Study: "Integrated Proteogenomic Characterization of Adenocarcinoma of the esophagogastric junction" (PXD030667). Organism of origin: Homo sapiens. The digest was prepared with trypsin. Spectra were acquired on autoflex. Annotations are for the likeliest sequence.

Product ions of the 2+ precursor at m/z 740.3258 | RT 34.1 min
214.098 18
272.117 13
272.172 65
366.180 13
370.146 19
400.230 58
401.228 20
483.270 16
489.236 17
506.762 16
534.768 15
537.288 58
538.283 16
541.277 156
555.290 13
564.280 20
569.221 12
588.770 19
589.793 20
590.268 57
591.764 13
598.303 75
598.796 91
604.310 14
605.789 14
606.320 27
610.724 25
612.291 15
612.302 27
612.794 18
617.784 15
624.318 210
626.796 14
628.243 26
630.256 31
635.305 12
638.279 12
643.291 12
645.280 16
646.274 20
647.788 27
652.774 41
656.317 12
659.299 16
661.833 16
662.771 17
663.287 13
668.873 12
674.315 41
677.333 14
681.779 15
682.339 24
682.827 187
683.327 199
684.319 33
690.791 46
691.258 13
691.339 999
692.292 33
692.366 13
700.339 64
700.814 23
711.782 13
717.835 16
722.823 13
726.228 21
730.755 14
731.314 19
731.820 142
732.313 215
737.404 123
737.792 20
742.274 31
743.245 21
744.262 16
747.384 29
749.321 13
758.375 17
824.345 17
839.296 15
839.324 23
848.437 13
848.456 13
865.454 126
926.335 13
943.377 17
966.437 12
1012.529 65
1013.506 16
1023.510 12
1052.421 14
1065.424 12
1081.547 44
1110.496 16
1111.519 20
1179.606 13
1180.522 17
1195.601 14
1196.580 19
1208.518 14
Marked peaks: 272.17 [y2] | 400.23 [y3] | 537.29 [y4] | 624.32 [y5] | 737.40 [y6] | 865.45 [y7] | 1012.53 [y8] | 506.76 [y8²⁺] | 590.27 [y9²⁺] | 743.25 [b5] | 943.38 [b7] | 848.44 [y7-NH3] | 1081.55 [y9-H3PO4] | 541.28 [y9-H3PO4²⁺] | 1195.60 [y10-H3PO4] | 598.30 [y10-H3PO4²⁺] | 638.28 [y10-H2O²⁺] | 370.15 [b3-H3PO4] | 645.28 [b5-H3PO4] | 726.23 [b5-NH3] | 839.32 [b6-NH3] | 926.34 [b7-NH3] | 1110.50 [b9-H3PO4] | 691.34 [precursor-H3PO4²⁺] | 731.31 [precursor-H2O²⁺] | 731.82 [precursor-NH3²⁺]
Putative peptide: WNS[Phospho]FQLSHQPR
Match confidence: 0.99
Chemical formula: C63H91N20O20P
Calculated mass: 1478.6456 Da
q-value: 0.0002
Stretches of unproven order: W1-N2, P10-R11